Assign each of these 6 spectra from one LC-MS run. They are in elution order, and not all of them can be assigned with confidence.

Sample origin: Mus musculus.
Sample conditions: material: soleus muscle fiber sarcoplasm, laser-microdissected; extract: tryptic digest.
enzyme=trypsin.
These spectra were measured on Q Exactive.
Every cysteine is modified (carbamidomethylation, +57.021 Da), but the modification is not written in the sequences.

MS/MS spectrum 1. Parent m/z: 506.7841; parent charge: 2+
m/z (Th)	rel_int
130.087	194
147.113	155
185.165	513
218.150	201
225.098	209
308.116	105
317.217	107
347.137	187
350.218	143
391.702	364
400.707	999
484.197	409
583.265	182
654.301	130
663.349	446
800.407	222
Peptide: LVHSMQVAK
ID confidence: confident
Mods: none
Molecular formula: C44H77N13O12S
Share of listed intensity explained: 91%
Protein's organism: Mus musculus
Observed mass: 1011.554 Da
Identified fragments: 147.113 y1 +K, 218.150 y2 +A, 317.217 y3 +V, 663.349 y6 +SMQ, 800.407 y7 +H, 400.707 y7(2+), 350.218 b3 +LVH, 130.087 y1-NH3, 391.702 y7-H2O(2+), 185.165 a2, 225.098 int(HS), 347.137 int(SMQ), 484.197 int(HSMQ)

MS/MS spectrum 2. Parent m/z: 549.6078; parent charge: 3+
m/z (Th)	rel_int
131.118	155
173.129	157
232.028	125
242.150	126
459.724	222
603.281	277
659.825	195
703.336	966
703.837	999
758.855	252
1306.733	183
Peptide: LQSIGTENTEENRR
ID confidence: probable
Mods: none
Molecular formula: C65H111N23O27
Share of listed intensity explained: 29%
Observed mass: 1645.802 Da
Identified fragments: 459.724 y7(2+), 603.281 y10(2+) +GTE, 659.825 y11(2+) +I, 242.150 b2 +LQ, 758.855 y13-NH3(2+)

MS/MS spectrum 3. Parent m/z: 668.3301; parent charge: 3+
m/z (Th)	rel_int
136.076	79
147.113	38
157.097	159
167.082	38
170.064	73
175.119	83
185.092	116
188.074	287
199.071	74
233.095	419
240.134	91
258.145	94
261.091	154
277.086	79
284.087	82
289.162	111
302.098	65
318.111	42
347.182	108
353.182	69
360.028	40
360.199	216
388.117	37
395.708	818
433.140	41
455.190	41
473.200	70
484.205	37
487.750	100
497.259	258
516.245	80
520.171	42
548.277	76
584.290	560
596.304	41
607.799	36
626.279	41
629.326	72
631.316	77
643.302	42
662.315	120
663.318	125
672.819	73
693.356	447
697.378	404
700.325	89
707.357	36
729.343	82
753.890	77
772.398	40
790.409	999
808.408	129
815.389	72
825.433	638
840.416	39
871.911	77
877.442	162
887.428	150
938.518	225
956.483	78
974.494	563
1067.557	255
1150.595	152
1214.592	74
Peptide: VSAENAAGLSEPSPPSAYQK
ID confidence: probable
Mods: none
Molecular formula: C86H135N23O32
Share of listed intensity explained: 40%
Protein's organism: Mus musculus
Observed mass: 2001.968 Da
Identified fragments: 147.113 y1 +K, 596.304 y5, 693.356 y6 +P, 347.182 y6(2+), 790.409 y7 +P, 395.708 y7(2+), 877.442 y8 +S, 974.494 y9 +P, 487.750 y9(2+), 258.145 b3 +VSA, 643.302 b7, 700.325 b8 +G, 772.398 y7-H2O, 956.483 y9-H2O, 707.357 y14-H2O(2+), 240.134 b3-H2O, 484.205 b5-NH3, 626.279 b7-NH3, 353.182 int(PPSA), 516.245 int(PPSAY), 136.076 immonium Y
Another precursor seems to contribute: MEGDLNEM[+15.9949]EIQLSHANR/3 at m/z 668.30, with 175.119 y1, 261.091 b2, 289.162 y2, 318.111 b3, 360.199 y3, 433.140 b4, 497.259 y4, 584.290 y5, 697.378 y6, 825.433 y7, 938.518 y8, 1067.557 y9, 1214.592 y10

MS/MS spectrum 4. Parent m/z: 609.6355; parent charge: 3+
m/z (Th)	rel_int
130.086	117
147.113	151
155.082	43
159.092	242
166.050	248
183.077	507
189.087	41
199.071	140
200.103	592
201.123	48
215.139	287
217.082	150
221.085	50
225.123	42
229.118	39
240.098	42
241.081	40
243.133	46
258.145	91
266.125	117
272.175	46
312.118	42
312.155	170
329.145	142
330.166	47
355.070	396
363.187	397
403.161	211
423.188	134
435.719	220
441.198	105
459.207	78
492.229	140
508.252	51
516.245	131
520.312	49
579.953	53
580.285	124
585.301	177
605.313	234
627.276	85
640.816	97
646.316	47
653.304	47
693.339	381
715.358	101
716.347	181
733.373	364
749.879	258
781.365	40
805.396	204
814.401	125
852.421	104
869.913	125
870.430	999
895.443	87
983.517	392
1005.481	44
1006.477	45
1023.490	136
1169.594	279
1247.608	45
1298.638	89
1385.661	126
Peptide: AQELSEWIHQLESEK
ID confidence: confident
Mods: none
Molecular formula: C80H123N21O28
Share of listed intensity explained: 81%
Protein's organism: Mus musculus
Observed mass: 1825.885 Da
Identified fragments: 147.113 y1 +K, 363.187 y3 +SE, 492.229 y4 +E, 605.313 y5 +L, 733.373 y6 +Q, 870.430 y7 +H, 435.719 y7(2+), 983.517 y8 +I, 1169.594 y9 +W, 585.301 y9(2+), 1298.638 y10 +E, 1385.661 y11 +S, 693.339 y11(2+), 749.879 y12(2+) +L, 814.401 y13(2+) +E, 200.103 b2 +AQ, 329.145 b3 +E, 130.086 y1-NH3, 258.145 y2-H2O, 715.358 y6-H2O, 716.347 y6-NH3, 852.421 y7-H2O, 640.816 y10-H2O(2+), 805.396 y13-H2O(2+), 869.913 y14-NH3(2+), 183.077 b2-NH3, 312.118 b3-NH3, 189.087 int(SE-CO), 199.071 int(SE-H2O), 201.123 int(LS), 215.139 int(EL-CO), 217.082 int(SE), 225.123 int(EL-H2O), 243.133 int(EL), 266.125 int(HQ), 312.155 int(ELS-H2O), 330.166 int(ELS), 403.161 int(SEW), 459.207 int(ELSE), 508.252 int(HQLE), 516.245 int(LSEW), 159.092 immonium W

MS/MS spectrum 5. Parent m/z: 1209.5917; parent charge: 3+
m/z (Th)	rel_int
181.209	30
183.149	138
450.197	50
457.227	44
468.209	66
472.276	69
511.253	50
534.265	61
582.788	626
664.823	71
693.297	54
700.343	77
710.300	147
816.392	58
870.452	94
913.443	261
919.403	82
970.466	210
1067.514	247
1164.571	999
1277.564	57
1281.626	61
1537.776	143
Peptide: AMAINAAGIGPPSEPSDPAVAGDPIYPPGPPSCPEVK
ID confidence: probable
Mods: only the fixed ones
Molecular formula: C160H248N40O52S2
Share of listed intensity explained: 81%
Protein's organism: Mus musculus
Observed mass: 3625.753 Da
Identified fragments: 472.276 y4, 816.392 y7 +PSC, 913.443 y8 +P, 457.227 y8(2+), 970.466 y9 +G, 1067.514 y10 +P, 534.265 y10(2+), 1164.571 y11 +P, 582.788 y11(2+), 1537.776 y14 +PIY, 700.343 b8, 870.452 b10 +IG, 468.209 int(PSDPA), 511.253 int(PAVAGD)

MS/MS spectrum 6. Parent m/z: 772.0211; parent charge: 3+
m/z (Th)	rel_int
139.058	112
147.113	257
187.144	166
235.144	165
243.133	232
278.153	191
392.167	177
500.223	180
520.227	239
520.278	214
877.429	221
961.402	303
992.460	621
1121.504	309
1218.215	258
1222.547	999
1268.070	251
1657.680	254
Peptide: M[+15.9949]MLQATGETITEDDIEELMK
ID confidence: possible
Runners-up: MM[+15.9949]LQATGETITEDDIEELMK [unlikely]
Protein's organism: Mus musculus
Observed mass: 2313.041 Da
Identified fragments under the best match: 147.113 y1 +K, 278.153 y2 +M, 520.278 y4 +EL, 877.429 y7 +DIE, 992.460 y8 +D, 1121.504 y9 +E, 1222.547 y10 +T, 392.167 b3 +M[+15.9949]ML, 520.227 b4 +Q, 961.402 b9-H2O, 243.133 int(IE)